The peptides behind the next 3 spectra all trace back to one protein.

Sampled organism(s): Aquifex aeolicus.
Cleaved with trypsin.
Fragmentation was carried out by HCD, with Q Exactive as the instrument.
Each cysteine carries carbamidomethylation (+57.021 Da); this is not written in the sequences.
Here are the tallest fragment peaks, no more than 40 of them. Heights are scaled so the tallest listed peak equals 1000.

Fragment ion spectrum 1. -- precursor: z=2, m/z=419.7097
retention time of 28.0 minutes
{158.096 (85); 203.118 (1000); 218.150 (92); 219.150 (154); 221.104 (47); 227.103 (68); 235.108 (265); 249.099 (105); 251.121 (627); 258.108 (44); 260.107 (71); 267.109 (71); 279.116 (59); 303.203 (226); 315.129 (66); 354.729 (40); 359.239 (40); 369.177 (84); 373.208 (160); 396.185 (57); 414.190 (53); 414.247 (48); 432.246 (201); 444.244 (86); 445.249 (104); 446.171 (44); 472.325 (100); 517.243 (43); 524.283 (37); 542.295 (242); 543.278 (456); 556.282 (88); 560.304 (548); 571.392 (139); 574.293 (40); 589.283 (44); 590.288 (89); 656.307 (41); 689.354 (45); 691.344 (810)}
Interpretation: FMQEGVK, probability 0.99
Identified fragments:
| m/z | ion |
|---|---|
| 691.344 | y6+ |
| 251.121 | a2+ |
| 560.304 | y5+ |
| 543.278 | y5-NH3+ |
| 542.295 | y5-H2O+ |
| 303.203 | y3+ |
| 432.246 | y4+ |
| 260.107 | int MQ |
| 315.129 | int QEG |
| 279.116 | b2+ |
| 446.171 | int MQEG |
| 258.108 | int QE |

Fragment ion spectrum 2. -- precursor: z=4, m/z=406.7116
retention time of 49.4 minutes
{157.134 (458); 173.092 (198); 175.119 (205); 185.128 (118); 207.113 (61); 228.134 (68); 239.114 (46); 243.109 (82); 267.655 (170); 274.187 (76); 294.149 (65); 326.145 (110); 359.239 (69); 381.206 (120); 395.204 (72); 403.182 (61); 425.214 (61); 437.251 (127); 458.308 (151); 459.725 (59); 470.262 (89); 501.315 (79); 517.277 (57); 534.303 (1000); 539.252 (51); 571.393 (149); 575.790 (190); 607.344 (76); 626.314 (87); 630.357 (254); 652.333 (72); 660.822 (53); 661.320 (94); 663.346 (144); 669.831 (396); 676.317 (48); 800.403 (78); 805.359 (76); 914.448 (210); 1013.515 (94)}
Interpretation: TAISTHVNHEPYVR, probability 0.99
Identified fragments:
| m/z | ion |
|---|---|
| 534.303 | y4+ |
| 157.134 | int AI-CO |
| 669.831 | y11++ |
| 914.448 | y7+ |
| 175.119 | y1+ |
| 173.092 | b2+ |
| 575.790 | y9++ |
| 267.655 | y4++ |
| 663.346 | y5+ |
| 437.251 | y3+ |
| 185.128 | int AI |
| 326.145 | int STH |
| 661.320 | y11-NH3++ |
| 1013.515 | y8+ |
| 626.314 | y10++ |
| 800.403 | y6+ |
| 274.187 | y2+ |
| 425.214 | int STHV |
| 517.277 | y4-NH3+ |
| 660.822 | y11-H2O++ |
| 239.114 | int TH |

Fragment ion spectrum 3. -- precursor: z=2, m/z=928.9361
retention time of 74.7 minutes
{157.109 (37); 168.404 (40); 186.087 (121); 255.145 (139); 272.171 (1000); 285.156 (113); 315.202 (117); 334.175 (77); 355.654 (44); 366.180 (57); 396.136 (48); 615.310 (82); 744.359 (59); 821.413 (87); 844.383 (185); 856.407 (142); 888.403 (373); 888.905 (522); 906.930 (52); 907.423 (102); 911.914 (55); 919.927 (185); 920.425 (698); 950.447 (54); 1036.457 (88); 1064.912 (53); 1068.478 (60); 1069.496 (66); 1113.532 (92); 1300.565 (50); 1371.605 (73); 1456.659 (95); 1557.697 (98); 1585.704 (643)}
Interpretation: RLSEEEYEYTGVEPR, probability 0.99
Identified fragments:
| m/z | ion |
|---|---|
| 272.171 | y2+ |
| 920.425 | p-NH3++ |
| 1585.704 | b13+ |
| 919.927 | p-H2O++ |
| 255.145 | y2-NH3+ |
| 907.423 | b7+ |
| 1557.697 | a13+ |
| 1456.659 | b12+ |
| 1113.532 | y9+ |
| 1036.457 | b8+ |
| 821.413 | y7+ |
| 615.310 | b5+ |
| 1371.605 | y11+ |
| 744.359 | b6+ |
| 950.447 | y8+ |
| 1300.565 | b10+ |
| 157.109 | y1-H2O+ |

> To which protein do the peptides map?
citrate synthase (unknown stereospecificity) (gltA, O66541).

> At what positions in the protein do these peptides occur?
TAISTHVNHEPYVR (8-21), FMQEGVK (110-116), RLSEEEYEYTGVEPR (236-250).

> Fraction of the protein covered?
Coverage by residue: 36 of 259 (14%).